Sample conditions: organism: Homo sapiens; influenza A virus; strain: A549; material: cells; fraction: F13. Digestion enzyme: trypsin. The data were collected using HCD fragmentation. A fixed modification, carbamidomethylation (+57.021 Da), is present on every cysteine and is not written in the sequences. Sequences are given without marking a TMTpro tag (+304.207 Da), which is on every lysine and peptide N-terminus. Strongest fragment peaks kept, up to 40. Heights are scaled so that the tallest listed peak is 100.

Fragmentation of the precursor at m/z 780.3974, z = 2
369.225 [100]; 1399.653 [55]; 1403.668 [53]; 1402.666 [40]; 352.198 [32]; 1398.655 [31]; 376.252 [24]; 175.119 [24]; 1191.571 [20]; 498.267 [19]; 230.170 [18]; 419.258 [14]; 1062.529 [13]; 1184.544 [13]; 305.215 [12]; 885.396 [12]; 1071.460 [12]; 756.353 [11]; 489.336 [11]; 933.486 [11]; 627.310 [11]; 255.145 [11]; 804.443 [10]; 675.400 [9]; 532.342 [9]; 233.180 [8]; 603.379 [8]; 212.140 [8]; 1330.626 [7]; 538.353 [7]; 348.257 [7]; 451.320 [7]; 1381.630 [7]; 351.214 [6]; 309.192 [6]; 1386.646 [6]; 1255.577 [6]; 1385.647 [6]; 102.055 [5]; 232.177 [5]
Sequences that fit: {"ALGEEEEEPPR": 0.99}
PTMs: only the fixed ones | Chemical formula: C60[13C]7H107N15[15N]2O25 | Cleavages seen: 8 of 10 | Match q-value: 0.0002 | Observed mass: 1558.780 Da
Identified fragments:
369.225 [100] = y3; 1399.653 [55] = unknown; 1403.668 [53] = unknown; 1402.666 [40] = unknown; 352.198 [32] = y3-NH3; 1398.655 [31] = unknown; 376.252 [24] = b1; 175.119 [24] = y1; 1191.571 [20] = b8; 498.267 [19] = y4; 230.170 [18] = unknown; 419.258 [14] = unknown; 1062.529 [13] = b7; 1184.544 [13] = y10; 305.215 [12] = cleaved tag; 885.396 [12] = y7; 1071.460 [12] = y9; 756.353 [11] = y6; 489.336 [11] = b2; 933.486 [11] = b6; 627.310 [11] = y5; 255.145 [11] = y2-NH3; 804.443 [10] = b5; 675.400 [9] = b4; 532.342 [9] = unknown; 233.180 [8] = unknown; 603.379 [8] = unknown; 212.140 [8] = unknown; 1330.626 [7] = unknown; 538.353 [7] = unknown; 348.257 [7] = a1; 451.320 [7] = unknown; 1381.630 [7] = unknown; 351.214 [6] = y3-H2O; 309.192 [6] = unknown; 1386.646 [6] = unknown; 1255.577 [6] = unknown; 1385.647 [6] = unknown; 102.055 [5] = immonium E; 232.177 [5] = unknown